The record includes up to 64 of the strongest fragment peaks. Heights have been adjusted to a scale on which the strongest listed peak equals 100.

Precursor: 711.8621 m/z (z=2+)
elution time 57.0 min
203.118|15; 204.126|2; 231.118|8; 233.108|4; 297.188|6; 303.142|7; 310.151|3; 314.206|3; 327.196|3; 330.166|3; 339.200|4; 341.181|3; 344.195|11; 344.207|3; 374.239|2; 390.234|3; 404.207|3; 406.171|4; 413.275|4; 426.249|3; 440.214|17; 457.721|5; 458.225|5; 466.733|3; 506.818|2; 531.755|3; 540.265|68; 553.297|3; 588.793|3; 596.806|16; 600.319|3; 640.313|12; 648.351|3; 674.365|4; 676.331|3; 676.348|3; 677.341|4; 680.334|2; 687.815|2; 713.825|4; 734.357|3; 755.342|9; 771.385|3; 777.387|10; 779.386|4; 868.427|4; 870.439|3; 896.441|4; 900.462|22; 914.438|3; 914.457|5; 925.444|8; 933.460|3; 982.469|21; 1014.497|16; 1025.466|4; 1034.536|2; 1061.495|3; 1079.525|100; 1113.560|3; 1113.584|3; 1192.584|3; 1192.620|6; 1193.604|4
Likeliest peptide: MVIPGGIDVHTHF (confident, 99%)
Molecular formula: C65H99N17O17S; Calculated monoisotopic mass: 1421.7126 Da; Error: -2.0 ppm; Explained intensity: 60%; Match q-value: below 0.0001; Protein match: Dihydropyrimidinase-related protein 3 (DPYSL3, Q14195); Location: 64-76; Measured neutral mass: 1421.710 Da; Residues whose order the peaks leave open: M1-V2, V9-T11, H12-F13
Fragment matches: 1079.525 [y10] | 540.265 [y10 2+] | 982.469 [y9] | 440.214 [internal PGGID] | 596.806 [y11 2+] | 203.118 [a2] | 640.313 [y5] | 344.195 [b3] | 755.342 [y6] | 925.444 [y8] | 231.118 [b2] | 303.142 [y2] | 1192.620 [y11] | 868.427 [y7]

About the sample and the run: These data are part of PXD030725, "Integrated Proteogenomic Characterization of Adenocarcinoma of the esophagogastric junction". The sample derives from Homo sapiens. Sample details: material: esophagogastric junction tissue. Peptides were generated by digestion with trypsin. Source instrument: autoflex.